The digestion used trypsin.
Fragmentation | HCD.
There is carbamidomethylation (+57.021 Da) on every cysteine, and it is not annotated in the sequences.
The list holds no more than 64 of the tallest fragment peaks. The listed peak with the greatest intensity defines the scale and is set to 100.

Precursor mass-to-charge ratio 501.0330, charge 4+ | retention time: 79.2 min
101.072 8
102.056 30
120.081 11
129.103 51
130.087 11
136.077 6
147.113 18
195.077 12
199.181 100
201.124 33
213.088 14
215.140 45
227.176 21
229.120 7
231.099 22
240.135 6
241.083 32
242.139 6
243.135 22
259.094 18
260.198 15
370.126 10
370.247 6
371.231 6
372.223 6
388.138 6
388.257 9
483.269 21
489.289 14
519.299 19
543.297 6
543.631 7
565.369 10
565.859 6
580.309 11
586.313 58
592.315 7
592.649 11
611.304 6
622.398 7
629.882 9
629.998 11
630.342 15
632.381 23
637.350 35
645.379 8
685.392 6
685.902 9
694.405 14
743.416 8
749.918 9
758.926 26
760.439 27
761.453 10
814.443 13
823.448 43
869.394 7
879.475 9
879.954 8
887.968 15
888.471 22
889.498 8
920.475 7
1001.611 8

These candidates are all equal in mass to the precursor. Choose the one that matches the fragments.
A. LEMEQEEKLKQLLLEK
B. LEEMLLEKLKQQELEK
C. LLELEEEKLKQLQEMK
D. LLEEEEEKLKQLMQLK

LLEEEEEKLKQLMQLK, listed as D. How many b and y ions match? 3 for A, 3 for B, 6 for C and 14 for D.

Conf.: 99%
Peak assignments:
- y1, 147.113
- y2, 260.198
- y3, 388.257
- y4, 519.299
- y5, 632.381
- y6, 760.439
- y8, 1001.611
- y10^2, 629.882
- y11^2, 694.405
- y12^2, 758.926
- y13^2, 823.448
- y14^2, 887.968
- y14^3, 592.315
- b2, 227.176
- y1-H2O, 129.103
- y1-NH3, 130.087
- y3-H2O, 370.247
- y3-NH3, 371.231
- y6-NH3, 743.416
- y12-H2O^2, 749.918
- y13-H2O^2, 814.443
- a2, 199.181
- int(LE-CO), 215.140
- int(EE-CO), 231.099
- int(EE-H2O), 241.083
- int(LE), 243.135
- int(EE), 259.094
- int(EEE-H2O), 370.126
- int(EEE), 388.138
- imm. Q, 101.072
- imm. E, 102.056
- y14^3 13C, 592.649
- y14^2 13C, 888.471